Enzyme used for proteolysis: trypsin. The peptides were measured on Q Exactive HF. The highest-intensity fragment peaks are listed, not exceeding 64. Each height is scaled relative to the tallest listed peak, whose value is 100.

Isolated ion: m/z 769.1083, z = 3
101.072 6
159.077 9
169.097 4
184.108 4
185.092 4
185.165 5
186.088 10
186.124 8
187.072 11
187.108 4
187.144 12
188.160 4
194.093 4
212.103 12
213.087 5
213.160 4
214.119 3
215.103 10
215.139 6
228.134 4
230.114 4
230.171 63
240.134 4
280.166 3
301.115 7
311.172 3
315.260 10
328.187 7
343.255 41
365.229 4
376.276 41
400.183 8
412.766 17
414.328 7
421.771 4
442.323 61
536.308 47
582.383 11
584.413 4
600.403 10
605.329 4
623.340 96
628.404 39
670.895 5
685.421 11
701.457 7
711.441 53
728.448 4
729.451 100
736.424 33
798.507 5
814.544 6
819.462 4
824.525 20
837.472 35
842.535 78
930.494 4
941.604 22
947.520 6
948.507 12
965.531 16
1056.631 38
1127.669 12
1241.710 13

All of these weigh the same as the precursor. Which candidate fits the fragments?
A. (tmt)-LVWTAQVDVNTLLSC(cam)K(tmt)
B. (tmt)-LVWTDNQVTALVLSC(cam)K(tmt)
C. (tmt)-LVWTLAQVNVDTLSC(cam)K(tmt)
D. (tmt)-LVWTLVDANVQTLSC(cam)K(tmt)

(tmt)-LVWTLVDANVQTLSC(cam)K(tmt), listed as D. Matched b and y ions: 9 for A, 8 for B, 10 for C and 15 for D.

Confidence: firm
Peak labels: 101.07 -> imm(Q); 159.08 -> internal DA-CO; 185.17 -> internal LV-CO; 186.09 -> internal AN; 186.12 -> internal NV-CO; 187.07 -> internal DA; 187.11 -> internal VD-CO; 187.14 -> internal TL-CO; 212.10 -> internal QT-H2O; 213.16 -> internal LV; 214.12 -> internal NV; 215.10 -> internal VD; 215.14 -> internal TL; 228.13 -> internal VQ; 230.11 -> internal QT; 230.17 -> intact tag; 301.12 -> internal DAN; 315.26 -> a1+; 328.19 -> internal LVD; 343.26 -> b1+; 376.28 -> y1+; 400.18 -> internal VDAN; 414.33 -> a2+; 442.32 -> b2+; 536.31 -> y2+; 600.40 -> a3+; 605.33 -> y3-H2O+; 623.34 -> y3+; 628.40 -> b3+; 701.46 -> a4+; 711.44 -> b4-H2O+; 729.45 -> b4+; 736.42 -> y4+; 814.54 -> a5+; 819.46 -> y5-H2O+; 824.53 -> b5-H2O+; 837.47 -> y5+; 842.54 -> b5+; 941.60 -> b6+; 947.52 -> y6-H2O+; 948.51 -> y6-NH3+; 965.53 -> y6+; 1056.63 -> b7+; 1127.67 -> b8+; 1241.71 -> b9+